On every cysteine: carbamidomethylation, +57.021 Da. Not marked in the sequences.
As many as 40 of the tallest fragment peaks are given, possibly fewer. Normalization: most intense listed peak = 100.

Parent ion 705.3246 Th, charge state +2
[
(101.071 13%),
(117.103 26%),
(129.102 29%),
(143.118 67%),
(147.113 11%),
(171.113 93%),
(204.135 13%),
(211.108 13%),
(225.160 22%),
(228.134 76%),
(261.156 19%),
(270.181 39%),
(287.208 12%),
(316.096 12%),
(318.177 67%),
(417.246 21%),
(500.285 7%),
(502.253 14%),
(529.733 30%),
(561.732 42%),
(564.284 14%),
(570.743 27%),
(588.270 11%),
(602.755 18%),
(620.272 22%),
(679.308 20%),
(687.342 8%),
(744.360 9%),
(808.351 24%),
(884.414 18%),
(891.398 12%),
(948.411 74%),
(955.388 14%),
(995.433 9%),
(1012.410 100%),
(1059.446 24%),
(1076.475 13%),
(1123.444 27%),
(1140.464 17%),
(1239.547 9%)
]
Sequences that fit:
  GIVQGM(+15.99)EDM(+15.99)VGGGK, 99%
Modified residues: oxidation on M6 and oxidation on M9
Mass error: +1.4 ppm
Explained intensity: 79%
Backbone bonds with an ion: 12 of 13
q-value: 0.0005
Source protein: Elongation factor G 2 (fusA2, Q2SU24)
Protein positions: 635-648
Taxon: Burkholderia thailandensis
Precursor neutral mass: 1408.635 Da
Assignments:
147.11: y1
204.14: y2
261.16: y3
318.18: y4
417.25: y5
564.28: y6
679.31: y7
808.35: y8
955.39: y9
1012.41: y10
1140.46: y11
570.74: y11²⁺
1239.55: y12
620.27: y12²⁺
171.11: b2
270.18: b3
129.10: y1-H2O
500.29: y6-CH4SO
948.41: y10-CH4SO
1076.48: y11-CH4SO
1123.44: y11-NH3
561.73: y11-H2O²⁺
588.27: y12-CH4SO²⁺
143.12: a2
228.13: int. VQ
101.07: imm. Q

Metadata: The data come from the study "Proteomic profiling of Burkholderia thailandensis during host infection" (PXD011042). The study covers Homo sapiens and Burkholderia thailandensis. Conditions of this sample: extract: total lysate (input); fraction: gel band 9. Digestion enzyme: trypsin. The mass spectrometer was Q Exactive.